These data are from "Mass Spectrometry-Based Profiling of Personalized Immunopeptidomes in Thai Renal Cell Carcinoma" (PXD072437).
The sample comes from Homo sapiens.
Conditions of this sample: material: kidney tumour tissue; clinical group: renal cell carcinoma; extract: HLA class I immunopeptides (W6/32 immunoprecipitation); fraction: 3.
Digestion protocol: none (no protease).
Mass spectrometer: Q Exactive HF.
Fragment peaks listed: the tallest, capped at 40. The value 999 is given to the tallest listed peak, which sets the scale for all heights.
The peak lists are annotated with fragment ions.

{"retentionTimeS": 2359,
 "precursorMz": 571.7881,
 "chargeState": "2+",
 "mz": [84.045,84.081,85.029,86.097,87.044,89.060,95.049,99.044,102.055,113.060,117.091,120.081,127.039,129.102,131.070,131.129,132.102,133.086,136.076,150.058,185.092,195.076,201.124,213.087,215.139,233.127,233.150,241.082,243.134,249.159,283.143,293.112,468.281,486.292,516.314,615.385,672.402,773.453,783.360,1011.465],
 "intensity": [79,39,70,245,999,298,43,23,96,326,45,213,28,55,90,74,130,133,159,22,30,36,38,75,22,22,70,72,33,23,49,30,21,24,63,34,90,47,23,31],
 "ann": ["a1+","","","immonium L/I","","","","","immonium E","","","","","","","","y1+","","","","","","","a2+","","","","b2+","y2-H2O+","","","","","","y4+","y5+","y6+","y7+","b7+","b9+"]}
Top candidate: (-17.03)-QEETGVRVEL
Probability correct: 99%
Chemical formula: C48H79N13O19
Precursor error: +0.1 ppm
Matched intensity: 25%
Bonds covered: 7 of 9
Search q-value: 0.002
From protein: Serine/threonine-protein kinase WNK1 (WNK1, Q9H4A3)